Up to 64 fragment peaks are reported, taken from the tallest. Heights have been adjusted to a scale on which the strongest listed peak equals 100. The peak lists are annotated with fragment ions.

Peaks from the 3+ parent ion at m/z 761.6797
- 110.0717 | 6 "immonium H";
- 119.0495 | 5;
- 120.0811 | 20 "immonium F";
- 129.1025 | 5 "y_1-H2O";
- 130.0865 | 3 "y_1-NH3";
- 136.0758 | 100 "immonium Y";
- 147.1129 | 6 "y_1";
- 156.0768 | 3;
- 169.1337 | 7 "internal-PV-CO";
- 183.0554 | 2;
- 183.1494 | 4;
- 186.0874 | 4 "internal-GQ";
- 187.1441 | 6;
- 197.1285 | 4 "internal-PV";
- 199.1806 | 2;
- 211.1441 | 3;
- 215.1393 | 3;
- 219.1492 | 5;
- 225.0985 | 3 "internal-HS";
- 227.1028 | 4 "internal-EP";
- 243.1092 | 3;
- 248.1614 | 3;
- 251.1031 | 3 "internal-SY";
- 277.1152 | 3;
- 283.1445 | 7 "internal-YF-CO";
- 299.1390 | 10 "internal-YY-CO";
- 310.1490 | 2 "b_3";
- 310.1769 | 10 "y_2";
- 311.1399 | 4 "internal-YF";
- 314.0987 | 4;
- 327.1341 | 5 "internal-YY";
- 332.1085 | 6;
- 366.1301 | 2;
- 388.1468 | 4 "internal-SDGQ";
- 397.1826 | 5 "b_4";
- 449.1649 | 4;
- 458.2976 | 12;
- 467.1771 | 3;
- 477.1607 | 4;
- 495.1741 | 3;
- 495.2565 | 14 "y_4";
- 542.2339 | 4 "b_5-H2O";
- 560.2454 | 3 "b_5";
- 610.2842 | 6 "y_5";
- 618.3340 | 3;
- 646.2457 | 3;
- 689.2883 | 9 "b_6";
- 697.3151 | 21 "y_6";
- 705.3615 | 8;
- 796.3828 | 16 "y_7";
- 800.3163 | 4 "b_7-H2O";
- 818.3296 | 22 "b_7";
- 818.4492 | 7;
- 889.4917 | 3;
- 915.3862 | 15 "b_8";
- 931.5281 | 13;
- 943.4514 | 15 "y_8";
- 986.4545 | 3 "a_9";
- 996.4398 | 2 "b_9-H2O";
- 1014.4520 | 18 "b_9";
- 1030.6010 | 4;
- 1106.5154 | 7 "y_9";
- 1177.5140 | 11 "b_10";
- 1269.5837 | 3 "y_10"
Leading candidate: ATHSYEEPVYYFVSDGQYK, 99%
Formula: C106H143N23O34; Monoisotopic mass: 2282.0168 Da; Mass error: +0.2 ppm; Matched intensity: 76%; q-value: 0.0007; Precursor neutral mass: 2282.017 Da; Order not fixed by the main ion series: A1-H3, G16-Q17

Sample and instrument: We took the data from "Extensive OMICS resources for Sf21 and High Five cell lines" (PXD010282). Species in the dataset: Spodoptera frugiperda and Trichoplusia ni. Conditions of this sample: strain: Sf21; material: cells; extract: tryptic peptides, high pH reversed-phase prefractionated; method: MaxQuant Andromeda peak list, HCD FTMS. The proteins were cleaved with trypsin. Charge deconvolution was applied to those fragments whose charge was readable.